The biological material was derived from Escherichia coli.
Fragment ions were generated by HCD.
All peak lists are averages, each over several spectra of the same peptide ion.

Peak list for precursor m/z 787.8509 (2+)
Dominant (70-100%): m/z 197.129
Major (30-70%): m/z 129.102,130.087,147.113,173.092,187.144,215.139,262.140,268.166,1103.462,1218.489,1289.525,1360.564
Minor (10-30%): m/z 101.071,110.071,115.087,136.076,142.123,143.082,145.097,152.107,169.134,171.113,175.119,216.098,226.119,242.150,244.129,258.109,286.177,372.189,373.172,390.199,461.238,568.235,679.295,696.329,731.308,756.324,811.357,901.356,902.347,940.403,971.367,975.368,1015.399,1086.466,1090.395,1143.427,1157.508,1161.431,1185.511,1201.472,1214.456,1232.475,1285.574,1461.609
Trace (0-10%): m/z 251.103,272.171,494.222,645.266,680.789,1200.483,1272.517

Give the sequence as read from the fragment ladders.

With m/z 787.8509 and charge 2+, the precursor has a neutral mass of 1573.687 Da.

The y ladder begins at 19.018 (water plus a proton) and is read from the C-terminus:
y1 147.113: +128.095 = K
y2 262.140: +115.027 = D
y3 390.199: +128.059 = Q
y4 461.238: +71.039 = A
y? 811.357: +350.119 = an unread stretch
y? 940.403: +129.046 = E
y? 1103.462: +163.059 = Y
y? 1218.489: +115.027 = D
y? 1289.525: +71.036 = A
y? 1360.564: +71.039 = A
y? 1461.609: +101.045 = T
Delta (MH+ - last y): 113.09 = L/I

b ladder as read from the N-terminus, with a proton (1.007) as the base:
b2 215.139: +214.132 = a gap (could be L/I + T, in either order)
b3 286.177: +71.038 = A
b? 901.356: +615.179 = an unread stretch
b? 1015.399: +114.043 = N
b? 1185.511: +170.112 = a gap (could be A + V, or G + L/I, in either order)
Last b ion to whole peptide (MH+, less water): 371.17 = an unread stretch

The complement of y 811.357 lies 137.01 from b 901.356: D(+21.98)
The complement of y 461.238 lies 99.06 from b 1015.399: V

It matches LTAADYED[Cation:Na]NVAQDK, which is 1573.687 Da by calculation. Note that the steps do not separate L from I.

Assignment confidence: high
Matched peaks: immonium Q 101.071, internal AA-CO 115.087, y1-H2O 129.102, y1-NH3 130.087, immonium Y 136.076, internal AA 143.082, internal TA-CO 145.097, y1 147.113, internal VA 171.113, internal TA 173.092, a2 187.144, b2-H2O 197.129, b2 215.139, y2-H2O 244.129, internal AAD 258.109, y2 262.140, b3-H2O 268.166, b3 286.177, y3-H2O 372.189, y3-NH3 373.172, y3 390.199, y4 461.238, y11++ 645.266, y12++ 680.789, y13++ 731.308, y7 811.357, b8 901.356, b8 isotope 902.347, y8 940.403, b9 1015.399, y9 1103.462, a11 1157.508, b11 1185.511, y10-H2O 1200.483, y10-NH3 1201.472, y10 1218.489, y11 1289.525, y12 1360.564, y13 1461.609